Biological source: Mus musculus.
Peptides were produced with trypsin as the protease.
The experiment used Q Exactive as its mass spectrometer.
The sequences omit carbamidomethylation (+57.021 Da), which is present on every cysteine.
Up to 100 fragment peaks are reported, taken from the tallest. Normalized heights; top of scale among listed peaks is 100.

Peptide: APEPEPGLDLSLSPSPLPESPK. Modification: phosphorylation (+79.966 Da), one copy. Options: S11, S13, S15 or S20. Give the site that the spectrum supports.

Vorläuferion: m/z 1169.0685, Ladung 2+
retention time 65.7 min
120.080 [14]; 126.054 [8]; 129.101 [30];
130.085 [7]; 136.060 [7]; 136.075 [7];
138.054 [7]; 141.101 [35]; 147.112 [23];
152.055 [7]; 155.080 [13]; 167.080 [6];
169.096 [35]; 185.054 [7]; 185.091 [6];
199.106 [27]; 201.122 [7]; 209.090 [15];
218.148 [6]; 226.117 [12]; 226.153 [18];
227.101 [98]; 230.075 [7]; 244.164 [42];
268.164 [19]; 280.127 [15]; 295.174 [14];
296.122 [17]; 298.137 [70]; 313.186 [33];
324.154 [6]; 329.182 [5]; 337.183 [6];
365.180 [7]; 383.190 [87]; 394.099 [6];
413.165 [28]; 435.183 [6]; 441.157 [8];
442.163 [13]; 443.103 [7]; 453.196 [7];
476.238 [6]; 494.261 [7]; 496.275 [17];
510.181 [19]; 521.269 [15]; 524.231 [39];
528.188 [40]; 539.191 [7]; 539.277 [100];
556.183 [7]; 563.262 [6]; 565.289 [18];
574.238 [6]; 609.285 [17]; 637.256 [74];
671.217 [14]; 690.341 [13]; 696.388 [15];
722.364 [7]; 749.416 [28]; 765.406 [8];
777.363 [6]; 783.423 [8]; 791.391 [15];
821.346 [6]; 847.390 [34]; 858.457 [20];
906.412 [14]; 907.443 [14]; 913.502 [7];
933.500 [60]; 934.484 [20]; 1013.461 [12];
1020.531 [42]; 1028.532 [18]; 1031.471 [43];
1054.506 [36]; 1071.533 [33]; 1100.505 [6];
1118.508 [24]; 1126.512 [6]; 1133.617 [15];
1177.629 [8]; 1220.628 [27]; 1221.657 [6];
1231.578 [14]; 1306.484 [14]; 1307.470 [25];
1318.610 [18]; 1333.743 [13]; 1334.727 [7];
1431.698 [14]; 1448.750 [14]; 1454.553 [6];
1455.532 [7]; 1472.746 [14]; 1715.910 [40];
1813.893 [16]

It is on S20, making the peptide APEPEPGLDLSLSPSPLPES(+79.97)PK. What is seen for y5 at 637.256 and y7 at 847.390 fits S20 and does not fit S15. With the modification on S20 there is a fit to y5 at 637.256, y7 at 847.390 and y9 at 1031.471; with it on S13 there is not. It is S20, and not S11, that fits y5 at 637.256, y7 at 847.390 and y9 at 1031.471.

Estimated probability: 99%
Peak labels: 129.101 -> y1-H2O; 130.085 -> y1-NH3; 141.101 -> a2; 147.112 -> y1; 155.080 -> PG internal; 167.080 -> SP-H2O internal; 169.096 -> b2; 185.091 -> SP internal; 199.106 -> PE-CO internal; 201.122 -> LS internal; 209.090 -> PE-H2O internal; 226.153 -> y2-H2O; 227.101 -> PE internal; 244.164 -> y2; 268.164 -> PGL internal; 280.127 -> b3-H2O; 298.137 -> b3; 313.186 -> y3-H3PO4; 324.154 -> PEP internal; 383.190 -> PGLD internal; 394.099 -> PES(+79.97) internal; 453.196 -> PEPE internal; 496.275 -> PGLDL internal; 524.231 -> b5; 539.277 -> y5-H3PO4; 609.285 -> PEPGLD internal; 637.256 -> y5; 749.416 -> y7-H3PO4; 791.391 -> b8; 847.390 -> y7; 858.457 -> y17-H3PO4²⁺; 906.412 -> b9; 907.443 -> y17²⁺; 933.500 -> y9-H3PO4; 1013.461 -> y9-H2O; 1020.531 -> y10-H3PO4; 1031.471 -> y9; 1100.505 -> y10-H2O; 1118.508 -> y10; 1133.617 -> y11-H3PO4; 1231.578 -> y11; 1318.610 -> y12; 1431.698 -> y13; 1448.750 -> y14-H3PO4; 1715.910 -> y17-H3PO4; 1813.893 -> y17